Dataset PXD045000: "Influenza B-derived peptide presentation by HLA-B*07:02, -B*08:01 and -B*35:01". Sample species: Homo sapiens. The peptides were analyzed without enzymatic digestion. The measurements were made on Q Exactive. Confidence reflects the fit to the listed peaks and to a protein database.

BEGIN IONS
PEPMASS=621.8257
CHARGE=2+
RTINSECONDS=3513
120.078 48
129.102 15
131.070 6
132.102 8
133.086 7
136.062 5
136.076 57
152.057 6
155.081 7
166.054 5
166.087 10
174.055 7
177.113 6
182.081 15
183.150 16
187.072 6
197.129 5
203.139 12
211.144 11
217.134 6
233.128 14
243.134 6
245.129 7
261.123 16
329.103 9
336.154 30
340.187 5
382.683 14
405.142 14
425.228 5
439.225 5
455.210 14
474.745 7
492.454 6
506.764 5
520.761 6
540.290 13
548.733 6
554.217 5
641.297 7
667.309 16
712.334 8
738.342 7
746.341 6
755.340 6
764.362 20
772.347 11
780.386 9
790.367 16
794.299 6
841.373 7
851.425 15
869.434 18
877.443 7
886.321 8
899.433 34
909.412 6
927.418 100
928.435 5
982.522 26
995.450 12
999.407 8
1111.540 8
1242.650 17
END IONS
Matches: {"YPLEDATHIAL": "99%"}
Modified residues: none; Calculated monoisotopic mass: 1241.6292 Da; Share of listed intensity explained: 46%; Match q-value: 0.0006; Protein's organism: Homo sapiens; Precursor neutral mass: 1241.637 Da
Identified fragments:
y1: 132.10
immonium Y: 136.08
internal PL-CO: 183.15
internal DA: 187.07
y2: 203.14
internal PL: 211.14
a2: 233.13
internal LE: 243.13
b2: 261.12
internal PLE: 340.19
b8-H2O^2+: 455.21
b9^2+: 520.76
y10^2+: 540.29
b7-H2O: 772.35
b7: 790.37
y8-H2O: 851.43
y8: 869.43
b8-H2O: 909.41
b8: 927.42
y9: 982.52
b10: 1111.54